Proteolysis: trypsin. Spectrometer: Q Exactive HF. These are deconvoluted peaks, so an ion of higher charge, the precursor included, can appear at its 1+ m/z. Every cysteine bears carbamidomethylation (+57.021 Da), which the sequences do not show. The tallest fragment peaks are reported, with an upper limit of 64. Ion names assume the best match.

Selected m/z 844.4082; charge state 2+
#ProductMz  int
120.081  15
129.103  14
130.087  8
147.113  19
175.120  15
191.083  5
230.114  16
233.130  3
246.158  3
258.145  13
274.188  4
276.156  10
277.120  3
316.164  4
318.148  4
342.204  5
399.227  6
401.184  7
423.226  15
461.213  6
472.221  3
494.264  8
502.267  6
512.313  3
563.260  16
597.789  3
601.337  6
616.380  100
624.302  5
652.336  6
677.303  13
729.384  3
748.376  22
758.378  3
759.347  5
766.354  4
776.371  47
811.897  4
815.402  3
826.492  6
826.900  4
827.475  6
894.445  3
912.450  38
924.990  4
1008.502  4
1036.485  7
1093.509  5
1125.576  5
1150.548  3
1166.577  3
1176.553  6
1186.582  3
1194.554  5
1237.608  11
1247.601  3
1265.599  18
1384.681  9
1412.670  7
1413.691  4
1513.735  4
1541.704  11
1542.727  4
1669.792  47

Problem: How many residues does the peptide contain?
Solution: Residue count: 14.

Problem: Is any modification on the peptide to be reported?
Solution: No, nothing to report.

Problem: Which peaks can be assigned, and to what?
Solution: b6 = 776.371 | y8 = 912.450 | a6 = 748.376 | y1 = 147.113 | b11 = 1265.599 | int. GTA = 230.114 | b4 = 563.260 | y3 = 423.226 | F immonium = 120.081 | y1-H2O = 129.103 | b5 = 677.303 | y2-H2O = 258.145 | a11 = 1237.608 | b13 = 1541.704 | y2 = 276.156 | y4 = 494.264 | y1-NH3 = 130.087 | b8 = 1036.485 | b12 = 1412.670 | b10-H2O = 1176.553 | y6 = 652.336 | y10 = 1125.576 | b6-NH3 = 759.347 | b10 = 1194.554 | b9 = 1093.509 | b11-H2O²⁺ = 624.302 | int. PYG = 318.148 | y13-NH3 = 1542.727 | b10²⁺ = 597.789 | b11-H2O = 1247.601 | y7 = 815.402 | int. FE = 277.120 | y8-H2O = 894.445

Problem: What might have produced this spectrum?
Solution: QRYDNVPYGTAFEK
Estimated probability: 0.98

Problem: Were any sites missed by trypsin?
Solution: Missed cleavages: 1; C-terminal to R2.